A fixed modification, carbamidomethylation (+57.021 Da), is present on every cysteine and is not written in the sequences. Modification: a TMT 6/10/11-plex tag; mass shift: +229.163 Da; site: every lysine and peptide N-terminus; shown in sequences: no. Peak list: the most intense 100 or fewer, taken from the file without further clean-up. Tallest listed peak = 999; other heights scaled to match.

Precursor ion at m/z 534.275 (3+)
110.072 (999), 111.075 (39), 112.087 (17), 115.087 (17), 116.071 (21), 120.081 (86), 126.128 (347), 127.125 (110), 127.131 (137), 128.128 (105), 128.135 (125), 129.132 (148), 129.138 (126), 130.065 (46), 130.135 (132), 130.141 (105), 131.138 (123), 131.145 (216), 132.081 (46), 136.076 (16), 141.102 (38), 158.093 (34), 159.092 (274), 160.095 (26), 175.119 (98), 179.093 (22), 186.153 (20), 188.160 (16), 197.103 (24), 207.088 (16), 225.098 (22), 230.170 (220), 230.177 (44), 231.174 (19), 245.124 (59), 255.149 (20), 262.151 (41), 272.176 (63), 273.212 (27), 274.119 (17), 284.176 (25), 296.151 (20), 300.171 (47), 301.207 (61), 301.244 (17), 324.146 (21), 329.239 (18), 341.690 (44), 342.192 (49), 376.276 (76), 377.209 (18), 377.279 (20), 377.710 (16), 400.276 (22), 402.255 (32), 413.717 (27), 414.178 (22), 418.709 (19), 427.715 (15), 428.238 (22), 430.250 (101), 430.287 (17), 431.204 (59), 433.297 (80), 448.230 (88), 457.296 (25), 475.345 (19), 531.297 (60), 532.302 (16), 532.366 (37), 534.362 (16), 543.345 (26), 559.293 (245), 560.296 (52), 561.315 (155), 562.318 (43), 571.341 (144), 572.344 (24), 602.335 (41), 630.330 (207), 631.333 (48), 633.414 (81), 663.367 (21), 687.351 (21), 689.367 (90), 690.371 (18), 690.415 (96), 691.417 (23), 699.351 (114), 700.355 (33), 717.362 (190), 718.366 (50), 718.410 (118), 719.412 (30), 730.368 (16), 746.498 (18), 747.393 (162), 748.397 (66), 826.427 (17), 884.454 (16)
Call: AEEASHWLWSR
Estimated confidence: 0.99
Chemical formula: C70[13C]4H106N19[15N]O20
Theoretical neutral mass: 1599.7997 Da
Matched intensity: 78%
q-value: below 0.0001
Protein: Plexin-B2 (PLXNB2, O15031)
Taxon: Homo sapiens
Residues the ladder does not order: none
Marked peaks: 175.119 = y1, 262.151 = y2, 448.230 = y3, 561.315 = y4, 747.393 = y5, 884.454 = y6, 301.207 = b1, 430.250 = b2, 559.293 = b3, 630.330 = b4, 717.362 = b5, 427.715 = b6++, 158.093 = y1-NH3, 245.124 = y2-NH3, 431.204 = y3-NH3, 730.368 = y5-NH3, 699.351 = b5-H2O, 418.709 = b6-H2O++, 273.212 = a1, 402.255 = a2, 531.297 = a3, 602.335 = a4, 689.367 = a5, 197.103 = internal SH-CO, 207.088 = internal SH-H2O, 225.098 = internal SH, 272.176 = internal WL-CO, 274.119 = internal WS, 296.151 = internal HW-CO, 300.171 = internal WL, 324.146 = internal HW, 110.072 = imm(H), 112.087 = imm(R-NH3), 159.092 = imm(W), 230.170 = intact tag, 126.128 = reporter, 127.125 = reporter, 127.131 = reporter, 128.128 = reporter, 128.135 = reporter, 129.132 = reporter, 129.138 = reporter, 130.135 = reporter, 130.141 = reporter, 131.138 = reporter, 131.145 = reporter, 111.075 = imm(H) iso1, 160.095 = imm(W) iso1, 231.174 = intact tag iso1, 532.302 = a3 iso1, 560.296 = b3 iso1, 562.318 = y4 iso1, 631.333 = b4 iso1, 690.371 = a5 iso1, 700.355 = b5-H2O iso1, 718.366 = b5 iso1, 748.397 = y5 iso1

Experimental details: This sample is of Homo sapiens origin. Sample details: run type: fraction series; material: cells; fraction: 7. Protein digestion was performed with trypsin. MS instrument: Q Exactive HF | fragmentation: HCD.